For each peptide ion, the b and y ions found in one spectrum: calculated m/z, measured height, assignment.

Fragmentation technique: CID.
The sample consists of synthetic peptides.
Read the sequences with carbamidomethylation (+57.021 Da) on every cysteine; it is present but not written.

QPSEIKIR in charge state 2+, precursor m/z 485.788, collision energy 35
{175.119, 52} [y(1)] {226.119, 28} [b(2)] {265.195, 9} [y(4)^2+] {288.203, 20} [y(2)] {313.151, 7} [b(3)] {329.716, 10} [y(5)^2+]
{342.190, 13} [b(6)^2+] {373.232, 69} [y(6)^2+] {398.732, 17} [b(7)^2+] {416.298, 57} [y(3)] {421.758, 100} [y(7)^2+] {529.382, 37} [y(4)]
{555.277, 26} [b(5)] {658.425, 18} [y(5)] {683.372, 6} [b(6)] {745.457, 37} [y(6)] {796.456, 29} [b(7)] {842.509, 47} [y(7)]

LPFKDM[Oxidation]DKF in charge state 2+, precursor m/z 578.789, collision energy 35
{166.086, 1} [y(1)] {211.144, 6} [b(2)] {294.181, 12} [y(2)] {301.171, 1} [b(5)^2+] {336.139, 1} [y(5)^2+] {358.213, 4} [b(3)]
{400.186, 1} [y(6)^2+] {409.208, 2} [y(3)] {432.202, 3} [b(7)^2+] {473.721, 21} [y(7)^2+] {486.307, 6} [b(4)] {496.250, 66} [b(8)^2+]
{522.247, 100} [y(8)^2+] {556.244, 14} [y(4)] {601.334, 8} [b(5)] {671.271, 11} [y(5)] {748.370, 2} [b(6)] {799.365, 14} [y(6)]
{863.397, 20} [b(7)] {946.434, 18} [y(7)] {991.492, 2} [b(8)] {1043.487, 5} [y(8)]

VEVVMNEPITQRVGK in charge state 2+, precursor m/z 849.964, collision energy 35
{303.203, 3} [y(3)] {328.187, 20} [b(3)] {401.251, 1} [y(7)^2+] {427.255, 6} [b(4)] {449.777, 1} [y(8)^2+] {459.304, 18} [y(4)]
{514.298, 1} [y(9)^2+] {558.296, 4} [b(5)] {571.320, 5} [y(10)^2+] {587.362, 9} [y(5)] {636.840, 18} [y(11)^2+] {672.339, 7} [b(6)]
{686.374, 29} [y(12)^2+] {688.410, 31} [y(6)] {735.909, 48} [y(13)^2+] {748.401, 1} [b(13)^2+] {776.911, 3} [b(14)^2+] {800.430, 5} [y(14)^2+]
{801.381, 29} [b(7)] {801.494, 29} [y(7)] {898.434, 100} [b(8)] {898.547, 100} [y(8)] {1011.518, 5} [b(9)] {1027.589, 22} [y(9)]
{1112.566, 2} [b(10)] {1141.632, 41} [y(10)] {1240.624, 3} [b(11)] {1272.673, 30} [y(11)] {1371.741, 6} [y(12)] {1396.725, 8} [b(12)]
{1470.810, 2} [y(13)] {1495.794, 5} [b(13)] {1552.815, 3} [b(14)]

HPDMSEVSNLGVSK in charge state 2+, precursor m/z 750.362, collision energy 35
{234.145, 10} [y(2)] {235.119, 23} [b(2)] {333.213, 3} [y(3)] {350.146, 2} [b(3)] {390.235, 8} [y(4)] {398.668, 1} [b(7)^2+]
{402.235, 1} [y(8)^2+] {442.184, 1} [b(8)^2+] {481.186, 4} [b(4)] {503.319, 4} [y(5)] {510.272, 1} [y(10)^2+] {555.748, 1} [b(10)^2+]
{568.218, 1} [b(5)] {575.792, 4} [y(11)^2+] {584.259, 4} [b(11)^2+] {617.362, 5} [y(6)] {633.306, 1} [y(12)^2+] {633.793, 1} [b(12)^2+]
{677.309, 1} [b(13)^2+] {681.832, 100} [y(13)^2+] {697.261, 4} [b(6)] {704.394, 16} [y(7)] {796.329, 6} [b(7)] {803.462, 14} [y(8)]
{883.361, 2} [b(8)] {932.505, 6} [y(9)] {997.404, 3} [b(9)] {1019.537, 13} [y(10)] {1110.488, 6} [b(10)] {1150.577, 37} [y(11)]
{1167.510, 3} [b(11)] {1265.604, 81} [y(12)] {1266.578, 39} [b(12)] {1353.610, 5} [b(13)] {1362.657, 17} [y(13)]

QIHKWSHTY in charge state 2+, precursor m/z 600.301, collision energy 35
{182.081, 7} [y(1)] {242.150, 13} [b(2)] {283.129, 28} [y(2)] {347.153, 1} [y(5)^2+] {347.195, 1} [b(5)^2+] {379.209, 25} [b(3)]
{411.201, 9} [y(6)^2+] {420.188, 25} [y(3)] {459.241, 39} [b(7)^2+] {479.730, 88} [y(7)^2+] {507.220, 50} [y(4)] {507.304, 50} [b(4)]
{509.764, 100} [b(8)^2+] {536.272, 14} [y(8)^2+] {693.299, 76} [y(5)] {693.383, 76} [b(5)] {780.415, 15} [b(6)] {821.394, 36} [y(6)]
{917.474, 20} [b(7)] {958.453, 82} [y(7)] {1018.522, 5} [b(8)]

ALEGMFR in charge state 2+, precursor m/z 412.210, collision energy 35
{175.119, 3} [y(1)] {185.128, 36} [b(2)] {255.628, 1} [y(4)^2+] {314.171, 11} [b(3)] {320.150, 6} [y(5)^2+] {322.187, 7} [y(2)]
{371.193, 2} [b(4)] {376.692, 6} [y(6)^2+] {453.228, 4} [y(3)] {502.233, 3} [b(5)] {510.249, 40} [y(4)] {639.292, 100} [y(5)]
{649.301, 1} [b(6)] {752.376, 1} [y(6)]

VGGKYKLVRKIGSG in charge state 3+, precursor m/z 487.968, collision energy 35
{157.097, 1} [b(2)] {163.071, 1} [y(2)] {214.119, 1} [b(3)] {220.093, 1} [y(3)] {231.140, 1} [y(5)^2+] {253.142, 1} [b(5)^2+]
{309.190, 2} [y(6)^2+] {317.190, 1} [b(6)^2+] {333.177, 1} [y(4)] {342.214, 1} [b(4)] {358.724, 1} [y(7)^2+] {373.732, 1} [b(7)^2+]
{415.266, 11} [y(8)^2+] {423.266, 1} [b(8)^2+] {461.272, 3} [y(5)] {479.314, 10} [y(9)^2+] {501.316, 1} [b(9)^2+] {505.277, 2} [b(5)]
{560.846, 20} [y(10)^2+] {565.364, 2} [b(10)^2+] {617.373, 3} [y(6)] {621.906, 5} [b(11)^2+] {624.893, 7} [y(11)^2+] {633.372, 2} [b(6)]
{650.417, 5} [b(12)^2+] {653.404, 37} [y(12)^2+] {681.914, 100} [y(13)^2+] {693.933, 1} [b(13)^2+] {716.441, 2} [y(7)] {746.456, 1} [b(7)]
{829.525, 3} [y(8)] {845.524, 1} [b(8)] {957.620, 1} [y(9)] {1120.684, 1} [y(10)]

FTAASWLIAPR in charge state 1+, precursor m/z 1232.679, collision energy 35
{391.198, 26} [b(4)] {456.293, 100} [y(4)] {478.230, 12} [b(5)] {569.377, 53} [y(5)] {664.309, 34} [b(6)] {755.456, 88} [y(6)]
{777.393, 43} [b(7)] {842.488, 46} [y(7)] {890.477, 64} [b(8)] {913.525, 71} [y(8)] {961.514, 31} [b(9)] {984.562, 84} [y(9)]
{1058.567, 3} [b(10)] {1085.610, 18} [y(10)]